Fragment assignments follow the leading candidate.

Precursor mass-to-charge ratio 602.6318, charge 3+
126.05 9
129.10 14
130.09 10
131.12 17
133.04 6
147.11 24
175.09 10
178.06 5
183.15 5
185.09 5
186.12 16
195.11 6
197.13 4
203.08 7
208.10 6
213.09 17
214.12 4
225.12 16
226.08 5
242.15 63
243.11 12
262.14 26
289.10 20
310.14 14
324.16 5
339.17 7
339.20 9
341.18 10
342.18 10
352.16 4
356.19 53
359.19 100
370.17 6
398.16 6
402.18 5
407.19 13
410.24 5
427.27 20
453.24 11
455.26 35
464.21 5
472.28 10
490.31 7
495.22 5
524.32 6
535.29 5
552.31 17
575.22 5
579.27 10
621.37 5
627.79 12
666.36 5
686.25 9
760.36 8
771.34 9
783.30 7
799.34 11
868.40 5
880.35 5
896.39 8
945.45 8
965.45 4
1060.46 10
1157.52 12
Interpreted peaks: 129.10 y1-H2O, 130.09 y1-NH3, 133.04 Imm-C(cam), 147.11 y1, 185.09 int. PN(deam)-CO, 186.12 int. NV-CO, 195.11 int. PP, 197.13 int. VP, 213.09 int. PN(deam), 214.12 int. NV, 225.12 b2-NH3, 242.15 b2, 243.11 int. QN, 262.14 y2, 289.10 int. QC(cam), 310.14 int. PPN(deam), 339.17 b3-NH3, 339.20 int. QIP, 341.18 y3-H2O, 342.18 int. QNV, 356.19 b3, 359.19 y3, 398.16 int. PN(deam)GQ, 402.18 int. C(cam)QI, 407.19 int. PPPN(deam), 427.27 a4, 455.26 b4, 464.21 int. PPPN(deam)G, 472.28 y4, 495.22 int. PPN(deam)GQ, 524.32 a5, 535.29 b5-NH3, 552.31 b5, 579.27 y10^2+, 627.79 y11^2+, 686.25 int. PN(deam)GQC(cam)Q, 760.36 y6, 945.45 y8, 1060.46 y9, 1157.52 y10
Top hit: LQNVPPPN(deam)GQC(cam)QIPDK (98%)
Modifications: deamidation on N8 and carbamidomethylation on C11; Chemical formula: C77H124N22O26S

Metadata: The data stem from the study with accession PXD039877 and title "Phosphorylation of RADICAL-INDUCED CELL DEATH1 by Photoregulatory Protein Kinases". The sample originates from Arabidopsis thaliana. The study asks which kinases phosphorylate the plant transcriptional co-regulator RCD1 and where. Recombinant GST-RCD1 was phosphorylated in vitro by each of four photoregulatory protein kinases (PPK1-4) or left without kinase, and phosphopeptides were mapped by LC-MS/MS; an in vivo immunoprecipitate of RCD1 from Arabidopsis was also analysed. Recorded for this sample: material: recombinant GST-RCD1 protein; treatment: in vitro kinase assay with GST-PPK4; extract: TiO2 phosphopeptide enrichment. Proteins were digested with trypsin. Note that the data were acquired on Q Exactive HF with HCD fragmentation.